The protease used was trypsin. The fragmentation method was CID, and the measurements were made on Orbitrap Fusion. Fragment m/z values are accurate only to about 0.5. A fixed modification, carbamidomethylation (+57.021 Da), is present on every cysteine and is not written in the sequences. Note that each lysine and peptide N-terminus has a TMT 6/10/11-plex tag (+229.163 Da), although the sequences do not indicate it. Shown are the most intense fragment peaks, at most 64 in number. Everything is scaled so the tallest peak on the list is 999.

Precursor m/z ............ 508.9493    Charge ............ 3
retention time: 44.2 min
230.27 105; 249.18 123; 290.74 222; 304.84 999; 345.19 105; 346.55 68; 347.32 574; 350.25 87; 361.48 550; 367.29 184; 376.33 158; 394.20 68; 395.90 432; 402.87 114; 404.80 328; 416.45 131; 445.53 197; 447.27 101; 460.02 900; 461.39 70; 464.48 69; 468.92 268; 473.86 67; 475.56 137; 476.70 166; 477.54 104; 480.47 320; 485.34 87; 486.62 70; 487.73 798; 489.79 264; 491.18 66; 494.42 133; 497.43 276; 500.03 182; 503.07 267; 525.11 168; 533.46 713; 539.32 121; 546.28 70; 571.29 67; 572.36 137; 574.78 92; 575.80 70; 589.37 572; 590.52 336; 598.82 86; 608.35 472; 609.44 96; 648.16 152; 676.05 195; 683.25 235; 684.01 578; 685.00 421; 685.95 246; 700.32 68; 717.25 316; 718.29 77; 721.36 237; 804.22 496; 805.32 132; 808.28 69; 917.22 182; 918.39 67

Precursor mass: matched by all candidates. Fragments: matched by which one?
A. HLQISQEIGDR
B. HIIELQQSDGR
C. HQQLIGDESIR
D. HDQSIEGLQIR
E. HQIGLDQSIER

It is A, HLQISQEIGDR.

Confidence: 99%
Peak annotations: 304.84 b3++; 347.32 y3+; 361.48 b4++; 367.29 b1+; 395.90 b5-H2O++; 402.87 y7++; 404.80 b5++; 460.02 y4+; 468.92 b6++; 480.47 b2+; 503.07 precursor-H2O+++; 533.46 b7++; 589.37 y5+; 608.35 b3+; 609.44 b3+ iso1; 676.05 b10++; 700.32 y6-NH3+; 717.25 y6+; 718.29 y6+ iso1; 721.36 b4+; 804.22 y7+; 805.32 y7+ iso1; 808.28 b5+; 917.22 y8+; 918.39 y8+ iso1